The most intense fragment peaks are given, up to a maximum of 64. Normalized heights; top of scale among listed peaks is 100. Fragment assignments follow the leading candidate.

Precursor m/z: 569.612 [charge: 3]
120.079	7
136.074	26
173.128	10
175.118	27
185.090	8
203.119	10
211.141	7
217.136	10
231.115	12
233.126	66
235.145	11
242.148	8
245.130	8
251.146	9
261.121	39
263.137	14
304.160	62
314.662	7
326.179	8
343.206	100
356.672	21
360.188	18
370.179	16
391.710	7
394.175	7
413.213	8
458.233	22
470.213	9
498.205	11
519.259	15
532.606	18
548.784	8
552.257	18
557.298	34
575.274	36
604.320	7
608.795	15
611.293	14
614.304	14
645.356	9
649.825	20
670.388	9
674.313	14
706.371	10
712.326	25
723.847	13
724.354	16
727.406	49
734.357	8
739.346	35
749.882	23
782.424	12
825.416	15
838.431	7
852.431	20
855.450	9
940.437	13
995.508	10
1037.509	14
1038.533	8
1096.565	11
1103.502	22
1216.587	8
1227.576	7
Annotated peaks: 175.12 [y1 +R] | 304.16 [y2 +E] | 575.27 [y5 +GVD] | 712.33 [y6 +H] | 356.67 [y6++] | 825.42 [y7 +L] | 413.21 [y7++] | 940.44 [y8 +D] | 1103.50 [y9 +Y] | 552.26 [y9++] | 1216.59 [y10 +L] | 608.80 [y10++] | 674.31 [y11++ +M] | 723.85 [y12++ +V] | 261.12 [b2 +PY] | 360.19 [b3 +V] | 604.32 [b5 +ML] | 233.13 [a2] | 203.12 [int VM-CO] | 217.14 [int ML-CO] | 231.12 [int VM] | 235.15 [int YV-CO] | 245.13 [int ML] | 251.15 [int LH] | 263.14 [int YV] | 394.18 [int YVM] | 136.07 [Imm-Y] | 724.35 [y12++ M+1]
ID: PYVMLYDLHGVDER
Est. probability: 0.99
Molecular formula: C77H115N19O23S | Explained intensity: 48% | Bonds covered: 10 of 13 | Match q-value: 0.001

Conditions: The protease used was trypsin. Which instrument and fragmentation? Orbitrap Exploris 480 and HCD.